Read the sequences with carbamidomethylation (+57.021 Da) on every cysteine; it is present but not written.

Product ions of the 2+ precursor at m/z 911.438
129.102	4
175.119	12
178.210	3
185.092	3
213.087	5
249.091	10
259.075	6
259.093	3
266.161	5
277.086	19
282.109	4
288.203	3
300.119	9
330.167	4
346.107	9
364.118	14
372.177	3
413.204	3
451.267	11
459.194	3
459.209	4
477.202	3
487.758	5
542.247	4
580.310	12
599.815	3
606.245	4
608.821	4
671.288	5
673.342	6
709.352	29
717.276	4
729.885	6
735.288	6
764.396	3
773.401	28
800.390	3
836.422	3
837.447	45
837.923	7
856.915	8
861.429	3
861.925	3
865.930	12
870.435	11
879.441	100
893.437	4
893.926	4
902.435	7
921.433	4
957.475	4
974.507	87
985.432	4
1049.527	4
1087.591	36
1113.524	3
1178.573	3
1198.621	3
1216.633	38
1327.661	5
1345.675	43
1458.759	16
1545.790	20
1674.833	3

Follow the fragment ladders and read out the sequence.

The precursor at m/z 911.438, charge 2+, has a neutral mass of 1820.861 Da.

y ions read from the C-terminal end; the starting point is water plus a proton (19.018):
y1 175.119: +156.101 = R
y2 288.203: +113.084 = L/I
y3 451.267: +163.064 = Y
y4 580.310: +129.043 = E
y5 709.352: +129.042 = E
y6 837.447: +128.095 = K
y7 974.507: +137.060 = H
y8 1087.591: +113.084 = L/I
y9 1216.633: +129.042 = E
y10 1345.675: +129.042 = E
y11 1458.759: +113.084 = L/I
y12 1545.790: +87.031 = S
y13 1674.833: +129.043 = E
From the final y ion to the full peptide (MH+): 147.04 = M(+15.99)

b ladder (N-terminus first), start = proton (1.007):
b2 277.086: +276.079 = a gap, perhaps E + M(+15.99)
b3 364.118: +87.032 = S
b4 477.202: +113.084 = L/I
b5 606.245: +129.043 = E
b6 735.288: +129.043 = E
b8 985.432: +250.144 = a gap, perhaps H + L/I
b9 1113.524: +128.092 = K

The assignment is M(ox)ESLEEIHKEEYLR, and calculation gives its mass as 1820.861 Da. The ladders do not distinguish L from I.

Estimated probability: 0.99
Ions assigned: 175.119: y1; 213.087: b2-CH4SO; 249.091: a2; 259.075: b2-H2O; 259.093: int(EE); 266.161: int(HK); 277.086: b2; 288.203: y2; 300.119: b3-CH4SO; 330.167: int(ESL); 346.107: b3-H2O; 364.118: b3; 372.177: int(LEE); 413.204: b4-CH4SO; 451.267: y3; 459.194: b4-H2O; 459.209: int(ESLE); 477.202: b4; 487.758: y7^2; 542.247: b5-CH4SO; 580.310: y4; 599.815: y9-H2O^2; 606.245: b5; 608.821: y9^2; 671.288: b6-CH4SO; 673.342: y10^2; 709.352: y5; 717.276: b6-H2O; 729.885: y11^2; 735.288: b6; 764.396: y12-H2O^2; 773.401: y12^2; 837.447: y6; 837.923: y13^2; 879.441: precursor-CH4SO^2; 902.435: precursor-H2O^2; 921.433: b8-CH4SO; 957.475: y7-NH3; 974.507: y7; 985.432: b8; 1049.527: b9-CH4SO; 1087.591: y8; 1113.524: b9; 1178.573: b10-CH4SO; 1198.621: y9-H2O; 1216.633: y9; 1327.661: y10-H2O; 1345.675: y10; 1458.759: y11; 1545.790: y12; 1674.833: y13